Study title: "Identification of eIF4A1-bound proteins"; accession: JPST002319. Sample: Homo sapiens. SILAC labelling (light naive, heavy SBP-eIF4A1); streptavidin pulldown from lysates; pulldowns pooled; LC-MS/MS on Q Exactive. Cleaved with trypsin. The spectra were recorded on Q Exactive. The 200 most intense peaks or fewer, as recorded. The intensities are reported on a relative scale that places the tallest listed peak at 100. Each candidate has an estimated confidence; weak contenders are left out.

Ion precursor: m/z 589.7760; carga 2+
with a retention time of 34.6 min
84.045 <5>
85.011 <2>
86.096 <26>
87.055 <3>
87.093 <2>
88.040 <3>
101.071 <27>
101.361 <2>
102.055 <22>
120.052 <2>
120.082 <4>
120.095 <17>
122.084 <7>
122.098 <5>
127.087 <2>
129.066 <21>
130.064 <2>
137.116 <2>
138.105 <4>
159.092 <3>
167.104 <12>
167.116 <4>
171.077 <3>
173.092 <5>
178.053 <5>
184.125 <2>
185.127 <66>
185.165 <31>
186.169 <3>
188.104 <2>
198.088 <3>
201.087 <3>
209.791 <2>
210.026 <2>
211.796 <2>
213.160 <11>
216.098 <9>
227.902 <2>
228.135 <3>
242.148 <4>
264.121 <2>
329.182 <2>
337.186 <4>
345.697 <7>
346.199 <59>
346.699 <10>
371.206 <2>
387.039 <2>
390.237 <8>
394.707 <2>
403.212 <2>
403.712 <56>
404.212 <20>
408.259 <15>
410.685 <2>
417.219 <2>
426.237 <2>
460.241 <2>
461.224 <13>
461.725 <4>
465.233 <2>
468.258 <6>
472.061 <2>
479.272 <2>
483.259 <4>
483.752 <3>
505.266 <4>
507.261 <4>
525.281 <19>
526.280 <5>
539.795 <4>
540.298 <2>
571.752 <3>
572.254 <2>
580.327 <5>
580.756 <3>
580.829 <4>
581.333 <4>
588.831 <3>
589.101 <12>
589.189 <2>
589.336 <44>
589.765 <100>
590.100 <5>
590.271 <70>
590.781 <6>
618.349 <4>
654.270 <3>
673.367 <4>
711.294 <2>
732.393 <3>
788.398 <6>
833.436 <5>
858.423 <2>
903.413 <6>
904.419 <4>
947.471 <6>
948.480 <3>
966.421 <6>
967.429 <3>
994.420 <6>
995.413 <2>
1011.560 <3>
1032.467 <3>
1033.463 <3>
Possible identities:
#1 GAEDDR[Label:13C(6)15N(4)]GPWR[Label:13C(6)15N(4)]: 0.99
PTMs: a heavy SILAC label on R6 and a heavy SILAC label on R10 | Molecular formula: C36[13C]12H71N9[15N]8O17 | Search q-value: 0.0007 | Protein match: Eukaryotic translation initiation factor 3 subunit A (EIF3A, Q14152) | Position in protein: 1132-1141 | Observed mass: 1177.537 Da
Peak assignments:
84.045,E-18 immonium
88.040,D immonium
101.071,a2
102.055,E immonium
129.066,b2
159.092,W immonium
167.116,y1-18
173.092,internal-AE-28
185.127,y1
201.087,internal-AE
346.199,y5^2+
346.699,y5^2+ iso1
371.206,y2
394.707,y6-18^2+
403.712,y6^2+
404.212,y6^2+ iso1
461.224,y7^2+
461.725,y7^2+ iso1
468.258,y3
525.281,y4
526.280,y4 iso1
654.270,b6
711.294,b7
994.420,b9
1032.467,y8-18
1033.463,y8-18 iso1